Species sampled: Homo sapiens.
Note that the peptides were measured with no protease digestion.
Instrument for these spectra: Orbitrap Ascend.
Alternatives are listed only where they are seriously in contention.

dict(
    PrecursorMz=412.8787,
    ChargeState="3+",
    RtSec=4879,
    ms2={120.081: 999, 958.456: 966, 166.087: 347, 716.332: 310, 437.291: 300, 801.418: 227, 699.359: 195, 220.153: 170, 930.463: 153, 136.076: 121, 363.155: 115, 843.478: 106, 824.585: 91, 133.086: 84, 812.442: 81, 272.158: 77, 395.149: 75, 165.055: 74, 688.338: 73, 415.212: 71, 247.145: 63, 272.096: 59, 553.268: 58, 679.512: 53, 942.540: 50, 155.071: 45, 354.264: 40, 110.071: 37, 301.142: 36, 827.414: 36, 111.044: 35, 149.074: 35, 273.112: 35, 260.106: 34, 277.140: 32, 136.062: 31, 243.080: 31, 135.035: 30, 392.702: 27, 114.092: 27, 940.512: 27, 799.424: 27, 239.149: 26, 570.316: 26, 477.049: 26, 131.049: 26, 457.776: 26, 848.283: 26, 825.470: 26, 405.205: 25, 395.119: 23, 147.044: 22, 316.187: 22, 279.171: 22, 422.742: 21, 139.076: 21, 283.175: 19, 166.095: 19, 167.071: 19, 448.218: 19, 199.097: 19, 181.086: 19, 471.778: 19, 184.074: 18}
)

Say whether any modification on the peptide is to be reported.
The answer is no.

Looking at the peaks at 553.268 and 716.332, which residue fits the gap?
Delta = 163.064; match: tyrosine (Y) (residue mass 163.063).

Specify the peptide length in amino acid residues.
9 residues long.

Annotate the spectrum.
y1: 166.087
y2: 279.171
b2: 260.106
b4: 553.268
b4(2+): 277.140
b5: 716.332
b6(2+): 415.212
b7: 958.456
b2-NH3: 243.080
a5: 688.338
a7: 930.463
int HRYI: 570.316
imm(H): 110.071
imm(F): 120.081
imm(Y): 136.076

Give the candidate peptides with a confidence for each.
MQHRYIELF 0.99

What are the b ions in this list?
b2, b4, b5, b6 and b7.

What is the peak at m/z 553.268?
Assignment for m/z 553.268: b4, i.e. the first 4 residues (MQHR), charge 1+.

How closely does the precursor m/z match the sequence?
The mass error is +1.7 ppm, as the calculated m/z is 412.8780.